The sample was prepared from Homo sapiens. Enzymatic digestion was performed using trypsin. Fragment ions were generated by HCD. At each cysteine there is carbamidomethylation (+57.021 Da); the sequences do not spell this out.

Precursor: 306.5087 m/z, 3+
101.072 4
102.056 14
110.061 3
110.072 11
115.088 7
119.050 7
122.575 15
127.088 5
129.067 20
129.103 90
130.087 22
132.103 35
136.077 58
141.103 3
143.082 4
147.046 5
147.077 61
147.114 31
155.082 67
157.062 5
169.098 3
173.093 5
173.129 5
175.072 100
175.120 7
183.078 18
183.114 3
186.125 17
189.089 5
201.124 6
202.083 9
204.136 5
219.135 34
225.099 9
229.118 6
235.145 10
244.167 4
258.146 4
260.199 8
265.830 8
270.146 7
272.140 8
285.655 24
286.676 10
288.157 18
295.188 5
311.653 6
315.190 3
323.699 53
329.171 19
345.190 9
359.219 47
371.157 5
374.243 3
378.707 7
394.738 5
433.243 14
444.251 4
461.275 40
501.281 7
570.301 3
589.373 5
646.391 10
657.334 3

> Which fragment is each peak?
y1 = 147.114 | y2 = 260.199 | y3 = 374.243 | y4 = 461.275 | y5 = 589.373 | y5++ = 295.188 | y6 = 646.391 | y6++ = 323.699 | y7++ = 359.219 | y8++ = 394.738 | y1-H2O = 129.103 | y1-NH3 = 130.087 | y4-NH3 = 444.251 | y5-NH3++ = 286.676 | y6-NH3++ = 315.190 | b2-H2O = 183.078 | a1 = 102.056 | a2 = 173.093

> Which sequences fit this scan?
EAAGKSNLK
Match probability: 99%

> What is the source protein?
Aldehyde dehydrogenase 1A1 (ALDH1A1, P00352), residues 256 to 264.